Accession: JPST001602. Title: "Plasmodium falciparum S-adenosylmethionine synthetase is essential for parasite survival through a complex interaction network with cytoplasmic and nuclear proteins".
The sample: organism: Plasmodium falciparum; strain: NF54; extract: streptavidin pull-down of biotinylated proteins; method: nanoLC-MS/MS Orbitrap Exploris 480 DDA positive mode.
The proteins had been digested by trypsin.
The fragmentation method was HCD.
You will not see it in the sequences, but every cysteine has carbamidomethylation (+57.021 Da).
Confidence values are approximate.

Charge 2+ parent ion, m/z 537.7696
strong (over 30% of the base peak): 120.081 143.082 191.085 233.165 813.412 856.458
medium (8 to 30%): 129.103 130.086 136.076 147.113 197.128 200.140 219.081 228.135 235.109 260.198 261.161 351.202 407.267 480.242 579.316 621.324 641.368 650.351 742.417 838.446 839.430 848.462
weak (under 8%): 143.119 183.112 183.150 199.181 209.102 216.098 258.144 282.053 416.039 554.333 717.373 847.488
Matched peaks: immonium F = 120.081 | a2 = 191.085 | FL-CO internal = 233.165 | y7 = 856.458 | y1 = 147.113 | y1-H2O = 129.103 | y6 = 742.417 | y2 = 260.198 | y1-NH3 = 130.086 | y5 = 641.368 | y3 = 407.267 | y7-NH3 = 839.430 | FL internal = 261.161 | b2 = 219.081 | SF internal = 235.109 | y7-H2O = 838.446 | y4 = 554.333 | NT internal = 216.098
Suggested sequence: SMNTSFFLK, confident
Mods: none
Molecular formula: C49H75N11O14S
Error: +2.9 ppm
Bond coverage: 7 of 8
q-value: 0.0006